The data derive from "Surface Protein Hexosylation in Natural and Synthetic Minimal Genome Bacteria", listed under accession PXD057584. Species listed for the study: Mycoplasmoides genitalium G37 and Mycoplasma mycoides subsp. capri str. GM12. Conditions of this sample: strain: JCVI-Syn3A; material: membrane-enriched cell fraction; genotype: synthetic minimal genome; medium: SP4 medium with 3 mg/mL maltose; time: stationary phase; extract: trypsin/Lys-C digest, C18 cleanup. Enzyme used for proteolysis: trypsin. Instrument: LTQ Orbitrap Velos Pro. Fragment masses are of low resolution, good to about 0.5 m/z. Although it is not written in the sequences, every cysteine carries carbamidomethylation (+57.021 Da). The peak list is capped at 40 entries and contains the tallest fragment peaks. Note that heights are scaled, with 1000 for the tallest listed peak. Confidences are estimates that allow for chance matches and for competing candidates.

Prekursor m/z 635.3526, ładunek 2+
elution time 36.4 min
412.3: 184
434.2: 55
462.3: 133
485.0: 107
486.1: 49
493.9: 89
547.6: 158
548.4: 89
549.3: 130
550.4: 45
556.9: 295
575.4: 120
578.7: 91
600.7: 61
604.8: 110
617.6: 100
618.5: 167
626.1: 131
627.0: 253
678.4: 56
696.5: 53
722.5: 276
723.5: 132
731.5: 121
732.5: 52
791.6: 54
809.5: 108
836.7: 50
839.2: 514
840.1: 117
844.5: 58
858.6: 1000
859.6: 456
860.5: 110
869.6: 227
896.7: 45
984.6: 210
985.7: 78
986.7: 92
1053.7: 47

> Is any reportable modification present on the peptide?
No, nothing to report.

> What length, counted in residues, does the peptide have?
11 residues in total.

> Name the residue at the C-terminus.
Arginine, written R.

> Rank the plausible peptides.
LGIQPDVIVCR, confident

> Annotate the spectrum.
- y7, 858.6
- y7 isotope, 859.6
- b4, 412.3
- y4, 547.6
- y8, 986.7
- y8++, 493.9
- y3, 434.2
- b8, 836.7

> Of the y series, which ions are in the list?
y3, y4, y7 and y8.

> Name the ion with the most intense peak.
The ion y7 accounts for m/z 858.6: the last 7 residues (PDVIVCR), charge 1+.

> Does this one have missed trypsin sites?
It has none.